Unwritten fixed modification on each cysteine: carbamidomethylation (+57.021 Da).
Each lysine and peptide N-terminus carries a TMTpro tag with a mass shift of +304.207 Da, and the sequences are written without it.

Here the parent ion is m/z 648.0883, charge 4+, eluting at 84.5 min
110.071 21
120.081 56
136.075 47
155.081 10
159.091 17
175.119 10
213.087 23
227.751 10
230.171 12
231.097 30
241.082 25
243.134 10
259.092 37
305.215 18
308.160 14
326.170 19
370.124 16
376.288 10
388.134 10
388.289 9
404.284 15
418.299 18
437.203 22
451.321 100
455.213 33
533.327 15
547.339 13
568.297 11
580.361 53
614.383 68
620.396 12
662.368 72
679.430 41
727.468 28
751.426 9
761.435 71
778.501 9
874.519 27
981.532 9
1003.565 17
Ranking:
1) VEEVLEEEEEEYVVEK [99%]
Modified residues: only the fixed ones
Elemental formula: C102[13C]14H183N19[15N]4O42
Calculated mass: 2588.3242 Da
Error: -0.0 ppm
Bonds covered: 10 of 15
Protein match: Chromobox protein homolog 1 (CBX1, P83916)
Organism: Homo sapiens
Measured neutral mass: 2588.324 Da
Annotation: y1 at 451.321, y2 at 580.361, y3 at 679.430, y4 at 778.501, b1 at 404.284, b2 at 533.327, b3 at 662.368, b4 at 761.435, b5 at 874.519, b6 at 1003.565, a1 at 376.288, internal-EE-CO at 231.097, internal-EE-H2O at 241.082, internal-LE at 243.134, internal-EE at 259.092, internal-EEE-H2O at 370.124, internal-EEE at 388.134, immonium Y at 136.075, whole tag at 305.215

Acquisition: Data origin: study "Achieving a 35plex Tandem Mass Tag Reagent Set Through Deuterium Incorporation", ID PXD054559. The material is from Homo sapiens. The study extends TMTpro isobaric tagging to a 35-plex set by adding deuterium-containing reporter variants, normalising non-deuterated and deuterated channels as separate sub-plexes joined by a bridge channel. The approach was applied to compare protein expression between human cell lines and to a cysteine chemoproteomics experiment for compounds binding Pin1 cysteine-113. Enzyme used for proteolysis: trypsin. The fragments were produced by HCD.